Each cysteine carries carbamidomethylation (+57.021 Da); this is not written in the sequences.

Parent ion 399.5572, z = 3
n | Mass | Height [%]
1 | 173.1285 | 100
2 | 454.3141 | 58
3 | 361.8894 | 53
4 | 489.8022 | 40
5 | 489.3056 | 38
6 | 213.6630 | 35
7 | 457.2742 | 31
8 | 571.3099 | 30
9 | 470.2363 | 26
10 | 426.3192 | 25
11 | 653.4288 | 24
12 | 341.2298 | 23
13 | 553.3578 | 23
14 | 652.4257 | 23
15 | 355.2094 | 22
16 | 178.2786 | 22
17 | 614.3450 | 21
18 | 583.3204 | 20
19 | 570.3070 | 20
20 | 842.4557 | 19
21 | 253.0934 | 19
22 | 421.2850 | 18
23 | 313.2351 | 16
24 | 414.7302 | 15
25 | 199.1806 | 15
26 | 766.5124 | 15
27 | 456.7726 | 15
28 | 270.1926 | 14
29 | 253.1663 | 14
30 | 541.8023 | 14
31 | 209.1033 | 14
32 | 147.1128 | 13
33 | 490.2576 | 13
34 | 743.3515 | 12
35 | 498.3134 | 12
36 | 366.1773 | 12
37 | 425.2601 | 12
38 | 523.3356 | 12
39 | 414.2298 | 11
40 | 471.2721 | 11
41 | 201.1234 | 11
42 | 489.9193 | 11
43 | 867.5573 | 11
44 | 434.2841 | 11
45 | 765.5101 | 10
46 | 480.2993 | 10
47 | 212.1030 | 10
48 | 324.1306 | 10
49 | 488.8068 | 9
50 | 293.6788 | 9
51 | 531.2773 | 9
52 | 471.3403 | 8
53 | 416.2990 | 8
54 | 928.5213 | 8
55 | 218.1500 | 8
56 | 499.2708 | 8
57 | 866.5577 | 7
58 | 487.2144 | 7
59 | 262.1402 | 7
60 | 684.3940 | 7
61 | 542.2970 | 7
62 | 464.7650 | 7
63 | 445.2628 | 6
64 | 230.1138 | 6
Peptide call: LRAICLDHAK
Match confidence: 99%
Chemical formula: C51H89N17O14S; Monoisotopic mass: 1195.6496 Da; Precursor mass error: +0.2 ppm; Bonds covered: 8 of 9; Precursor neutral mass: 1195.650 Da
Peaks accounted for:
454.3141,b(4)
470.2363,y(4)
426.3192,a(4)
341.2298,b(3)
355.2094,y(3)
614.3450,b(5)
583.3204,y(5)
842.4557,b(7)
313.2351,a(3)
270.1926,b(2)
253.1663,b(2)-17
147.1128,y(1)
490.2576,b(8)^2
743.3515,y(6)
366.1773,internal LDH
201.1234,y(2)-17
324.1306,internal DHA
218.1500,y(2)
Probable co-eluting peptide: TVQTIVHRLK/3 at m/z 398.92, with y(3) 416.2990, y(4) 553.3578, y(5) 652.4257, y(6) 765.5101, y(7) 866.5577

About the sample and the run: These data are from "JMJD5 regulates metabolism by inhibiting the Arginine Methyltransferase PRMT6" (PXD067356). Species listed for the study: Homo sapiens and Mus musculus. Experimental condition: genotype: JMJD5 wild type. Digest: trypsin. The instrument in this experiment was Orbitrap Fusion Lumos; ions were fragmented by HCD.